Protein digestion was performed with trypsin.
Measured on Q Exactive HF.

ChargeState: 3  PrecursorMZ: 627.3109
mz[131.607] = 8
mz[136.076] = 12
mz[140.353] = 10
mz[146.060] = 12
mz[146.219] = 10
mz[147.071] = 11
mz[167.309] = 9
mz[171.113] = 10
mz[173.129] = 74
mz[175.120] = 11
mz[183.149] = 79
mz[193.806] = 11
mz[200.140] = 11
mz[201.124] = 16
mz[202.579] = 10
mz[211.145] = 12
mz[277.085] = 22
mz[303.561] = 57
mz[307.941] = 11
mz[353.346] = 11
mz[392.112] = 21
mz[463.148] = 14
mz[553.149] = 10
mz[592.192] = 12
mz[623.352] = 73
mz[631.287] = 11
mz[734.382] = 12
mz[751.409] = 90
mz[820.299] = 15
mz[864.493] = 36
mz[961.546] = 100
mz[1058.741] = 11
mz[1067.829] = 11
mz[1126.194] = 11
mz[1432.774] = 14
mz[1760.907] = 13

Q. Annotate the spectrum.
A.
ion	m/z
y1 +R	175.120
y5	623.352
y6 +Q	751.409
y7 +I	864.493
y8 +P	961.546
b2 +M[+15.9949]E	277.085
b3 +N[+0.9840]	392.112
b4 +A	463.148
b5 +E	592.192
b7 +LD	820.299
y6-NH3	734.382
internal-SI-CO	173.129
internal-PI-CO	183.149
internal-SI	201.124
internal-PI	211.145

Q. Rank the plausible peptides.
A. M[+15.9949]EN[+0.9840]AELDVPIQSIFTR
Confidence: very strong, 99%

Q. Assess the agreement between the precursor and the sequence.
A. From the calculated m/z, 627.3084, an error of +4.0 ppm follows.

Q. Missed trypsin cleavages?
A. Missed cleavages: none.

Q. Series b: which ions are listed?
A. b2, b3, b4, b5 and b7.

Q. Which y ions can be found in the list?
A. y1, y5, y6, y7 and y8.